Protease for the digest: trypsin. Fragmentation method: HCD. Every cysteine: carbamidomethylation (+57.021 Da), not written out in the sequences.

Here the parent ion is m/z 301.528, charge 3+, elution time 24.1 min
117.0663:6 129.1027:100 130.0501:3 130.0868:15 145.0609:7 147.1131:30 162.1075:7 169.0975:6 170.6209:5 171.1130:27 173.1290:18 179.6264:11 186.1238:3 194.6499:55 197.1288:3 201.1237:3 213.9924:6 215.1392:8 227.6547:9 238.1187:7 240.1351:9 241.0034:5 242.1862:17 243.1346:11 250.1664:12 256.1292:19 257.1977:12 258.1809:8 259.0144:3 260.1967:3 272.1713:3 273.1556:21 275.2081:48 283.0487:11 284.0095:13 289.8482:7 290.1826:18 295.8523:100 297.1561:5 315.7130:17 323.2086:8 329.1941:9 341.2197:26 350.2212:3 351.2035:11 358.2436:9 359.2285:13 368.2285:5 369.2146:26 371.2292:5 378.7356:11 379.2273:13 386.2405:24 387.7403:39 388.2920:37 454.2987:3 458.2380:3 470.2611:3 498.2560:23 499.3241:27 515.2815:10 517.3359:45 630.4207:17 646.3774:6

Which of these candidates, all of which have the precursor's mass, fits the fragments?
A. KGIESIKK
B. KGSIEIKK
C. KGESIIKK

Final answer: B, KGSIEIKK.

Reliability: 99%
Fragment assignments: 129.1027 (y1-H2O) | 295.8523 (precursor-NH3^3+) | 194.6499 (y3^2+) | 275.2081 (y2) | 517.3359 (y4) | 387.7403 (y7^2+) | 388.2920 (y3) | 147.1131 (y1) | 499.3241 (y4-H2O) | 369.2146 (b4-NH3) | 386.2405 (b4) | 498.2560 (b5-NH3) | 273.1556 (b3) | 256.1292 (b3-NH3) | 173.1290 (SI-CO internal) | 315.7130 (y5^2+) | 630.4207 (y5) | 242.1862 (IK internal) | 130.0868 (y1-NH3) | 379.2273 (y7-NH3^2+) | 359.2285 (y6^2+) | 250.1664 (y4-H2O^2+) | 257.1977 (y2-H2O) | 378.7356 (b7^2+) | 243.1346 (IE internal) | 515.2815 (b5) | 358.2436 (a4) | 215.1392 (IE-CO internal) | 258.1809 (y2-NH3) | 145.0609 (GS internal) | 169.0975 (b2-NH3) | 117.0663 (GS-CO internal) | 371.2292 (EIK internal) | 368.2285 (b4-H2O) | 186.1238 (b2) | 201.1237 (SI internal) | 350.2212 (y6-H2O^2+)